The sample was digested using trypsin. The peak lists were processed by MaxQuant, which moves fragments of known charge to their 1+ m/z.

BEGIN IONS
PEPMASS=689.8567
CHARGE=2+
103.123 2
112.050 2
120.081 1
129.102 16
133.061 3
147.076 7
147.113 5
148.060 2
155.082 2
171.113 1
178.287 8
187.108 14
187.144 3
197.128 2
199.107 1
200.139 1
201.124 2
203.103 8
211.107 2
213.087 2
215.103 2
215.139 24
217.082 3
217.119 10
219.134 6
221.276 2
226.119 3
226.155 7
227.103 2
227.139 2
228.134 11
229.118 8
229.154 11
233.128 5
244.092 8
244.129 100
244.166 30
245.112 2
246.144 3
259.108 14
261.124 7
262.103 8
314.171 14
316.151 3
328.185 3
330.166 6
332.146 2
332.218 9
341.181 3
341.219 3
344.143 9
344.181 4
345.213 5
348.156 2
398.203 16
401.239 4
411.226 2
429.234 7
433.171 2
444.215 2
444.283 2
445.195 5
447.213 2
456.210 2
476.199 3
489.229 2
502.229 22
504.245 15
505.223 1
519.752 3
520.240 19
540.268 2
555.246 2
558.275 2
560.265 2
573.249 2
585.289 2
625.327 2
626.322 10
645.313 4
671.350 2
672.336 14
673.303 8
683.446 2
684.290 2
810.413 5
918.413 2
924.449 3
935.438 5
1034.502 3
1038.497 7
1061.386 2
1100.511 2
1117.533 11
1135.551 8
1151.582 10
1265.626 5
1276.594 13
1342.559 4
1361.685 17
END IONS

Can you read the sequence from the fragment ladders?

The 2+ precursor at m/z 689.8567 corresponds to a neutral mass of 1377.699 Da.

Reading from the C-terminal end, the y series starts at water plus a proton (19.018):
y1 147.113: +128.095 = K
y2 244.166: +97.053 = P
y3 345.213: +101.047 = T
y4 444.283: +99.070 = V
y 810.413: +366.130 = residues not identified by this step
y 924.449: +114.036 = N
y 1038.497: +114.048 = N
y 1151.582: +113.085 = L/I
y 1265.626: +114.044 = N
Mass difference, last y ion to MH+: 113.08 = L/I

Starting from a proton (1.007), the b series reads from the N-terminus:
b2 228.134: +227.127 = a gap that could be A + R, or L/I + N, or Q + V
b3 341.219: +113.085 = L/I
b 935.438: +594.219 = residues not identified by this step
b 1034.502: +99.064 = V
b 1135.551: +101.049 = T
From the final b ion to the whole peptide (MH+ minus water): 225.14 = a gap that could be K + P

So far the sequence reads LNLNN<366.130>VTPK, with masses in place of the unread parts. I and L are not distinguished.

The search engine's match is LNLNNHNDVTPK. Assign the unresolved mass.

HND accounts for the 366.130 gap (calc. 366.129).
Whole peptide: calculated 1377.700 Da, measured 1377.699.

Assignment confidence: high, 99%
Peak identities: 147.11 y(1) | 244.17 y(2) | 345.21 y(3) | 444.28 y(4) | 810.41 y(7) | 924.45 y(8) | 1038.50 y(9) | 519.75 y(9)++ | 1151.58 y(10) | 1265.63 y(11) | 228.13 b(2) | 341.22 b(3) | 935.44 b(8) | 1034.50 b(9) | 1135.55 b(10) | 129.10 y(1)-H2O | 226.16 y(2)-H2O | 227.14 y(2)-NH3 | 328.19 y(3)-NH3 | 211.11 b(2)-NH3 | 918.41 b(8)-NH3 | 1117.53 b(10)-H2O | 200.14 a(2)